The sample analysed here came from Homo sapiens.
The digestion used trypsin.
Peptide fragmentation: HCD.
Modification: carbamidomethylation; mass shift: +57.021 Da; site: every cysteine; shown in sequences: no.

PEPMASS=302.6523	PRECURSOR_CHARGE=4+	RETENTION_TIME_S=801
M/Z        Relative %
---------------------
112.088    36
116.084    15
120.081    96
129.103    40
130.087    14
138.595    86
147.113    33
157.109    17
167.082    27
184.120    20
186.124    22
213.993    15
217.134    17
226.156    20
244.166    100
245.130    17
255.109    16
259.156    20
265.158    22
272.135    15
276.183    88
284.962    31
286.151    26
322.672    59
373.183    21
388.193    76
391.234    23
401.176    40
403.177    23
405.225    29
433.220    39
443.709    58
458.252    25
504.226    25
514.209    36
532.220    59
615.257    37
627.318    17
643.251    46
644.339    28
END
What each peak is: y1 (147.113) | y2 (244.166) | y4++ (265.158) | y5 (644.339) | y5++ (322.672) | y6++ (388.193) | b3 (433.220) | y1-H2O (129.103) | y1-NH3 (130.087) | y2-H2O (226.156) | y7-H2O++ (443.709) | a2 (276.183) | a3 (405.225) | internal-DR (272.135) | internal-RE (286.151) | internal-DRE (401.176) | internal-MDR (403.177) | internal-EMDR (532.220) | R-NH3 immonium (112.088) | F immonium (120.081)
Match: RFEMDREPK 99%
Molecular formula: C51H82N16O16S; Precursor error: -1.2 ppm; Explained intensity: 63%; Bonds covered: 5 of 8; Organism: Homo sapiens; Observed mass: 1206.580 Da; Residues whose order the peaks leave open: R1-E3, R6-E7